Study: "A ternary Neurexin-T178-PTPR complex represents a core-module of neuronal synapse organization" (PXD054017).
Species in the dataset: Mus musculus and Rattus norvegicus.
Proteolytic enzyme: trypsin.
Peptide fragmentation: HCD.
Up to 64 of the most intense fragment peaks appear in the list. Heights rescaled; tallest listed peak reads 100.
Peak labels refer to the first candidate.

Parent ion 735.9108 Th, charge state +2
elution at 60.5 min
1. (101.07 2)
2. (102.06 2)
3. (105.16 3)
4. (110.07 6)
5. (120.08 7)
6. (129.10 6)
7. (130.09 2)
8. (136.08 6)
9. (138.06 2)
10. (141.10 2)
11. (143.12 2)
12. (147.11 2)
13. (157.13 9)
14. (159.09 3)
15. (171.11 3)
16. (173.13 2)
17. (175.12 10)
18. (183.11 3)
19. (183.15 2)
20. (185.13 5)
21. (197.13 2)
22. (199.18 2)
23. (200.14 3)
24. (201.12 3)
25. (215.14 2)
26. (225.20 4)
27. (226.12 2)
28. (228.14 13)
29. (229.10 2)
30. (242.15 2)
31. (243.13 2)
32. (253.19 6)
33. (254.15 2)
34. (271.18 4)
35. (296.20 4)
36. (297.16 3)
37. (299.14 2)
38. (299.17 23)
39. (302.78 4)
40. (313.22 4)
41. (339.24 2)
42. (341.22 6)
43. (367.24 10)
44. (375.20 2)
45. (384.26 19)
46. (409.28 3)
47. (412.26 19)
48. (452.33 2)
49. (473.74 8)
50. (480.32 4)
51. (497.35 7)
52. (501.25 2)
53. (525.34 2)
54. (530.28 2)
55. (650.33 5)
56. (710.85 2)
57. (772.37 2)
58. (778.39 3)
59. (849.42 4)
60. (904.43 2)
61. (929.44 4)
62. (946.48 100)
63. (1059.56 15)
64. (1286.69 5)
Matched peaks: 175.12: y(1); 375.20: y(3); 650.33: y(5); 778.39: y(6); 849.42: y(7); 946.48: y(8); 473.74: y(8) 2+; 1059.56: y(9); 530.28: y(9) 2+; 1286.69: y(12); 185.13: b(2); 242.15: b(3); 299.17: b(4); 412.26: b(5); 525.34: b(6); 929.44: y(8)-NH3; 157.13: a(2); 271.18: a(4); 384.26: a(5); 497.35: a(6); 143.12: internal LG-CO; 171.11: internal LG; 228.14: internal LGG; 297.16: internal PAQ; 341.22: internal LGGL; 101.07: imm. Q; 102.06: imm. E; 120.08: imm. F
Matches:
1) ALGGLLPAQFQAER (confident)
PTMs: none
Molecular formula: C66H107N19O19
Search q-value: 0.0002
Measured neutral mass: 1469.807 Da
Order not fixed by the main ion series: A1-L2, F10-Q11, A12-E13